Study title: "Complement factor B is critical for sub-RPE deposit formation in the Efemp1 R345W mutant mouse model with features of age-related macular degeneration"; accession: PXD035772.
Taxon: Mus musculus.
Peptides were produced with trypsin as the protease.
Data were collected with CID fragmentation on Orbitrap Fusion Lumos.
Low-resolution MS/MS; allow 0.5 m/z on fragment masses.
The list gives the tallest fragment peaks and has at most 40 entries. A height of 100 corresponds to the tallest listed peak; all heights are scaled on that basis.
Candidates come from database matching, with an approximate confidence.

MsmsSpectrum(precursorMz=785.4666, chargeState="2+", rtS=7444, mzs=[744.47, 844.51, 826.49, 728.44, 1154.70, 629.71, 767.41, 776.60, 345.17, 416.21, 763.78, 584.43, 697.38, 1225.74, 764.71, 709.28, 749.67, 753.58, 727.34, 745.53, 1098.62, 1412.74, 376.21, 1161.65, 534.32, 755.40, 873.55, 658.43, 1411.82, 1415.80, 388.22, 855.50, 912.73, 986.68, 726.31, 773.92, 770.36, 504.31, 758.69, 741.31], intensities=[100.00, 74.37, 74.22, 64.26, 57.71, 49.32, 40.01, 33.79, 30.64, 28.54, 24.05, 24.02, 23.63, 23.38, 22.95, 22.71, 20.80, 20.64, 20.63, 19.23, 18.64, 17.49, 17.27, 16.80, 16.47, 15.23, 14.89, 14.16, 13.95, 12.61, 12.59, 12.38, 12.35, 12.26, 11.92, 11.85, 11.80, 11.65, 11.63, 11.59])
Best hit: [TMT6plex]-DAPALEPLGTK[TMT6plex] [99%]
Mass error: +0.4 ppm | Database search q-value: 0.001 | Protein match: Crystallin beta-gamma domain containing 2 (Crybg2, A0A2I3BQG2) | Location: 1084-1094
Peak annotations: b1 at 345.17, y1 at 376.21, a2 at 388.22, b2 at 416.21, y3 at 534.32, b4 at 584.43, b5 at 697.38, y5 at 744.47, y5 isotope at 745.53, precursor-H2O++ at 776.60, b6 at 826.49, y6-H2O at 855.50, y6 at 873.55, y7 at 986.68, y9 at 1154.70, y10 at 1225.74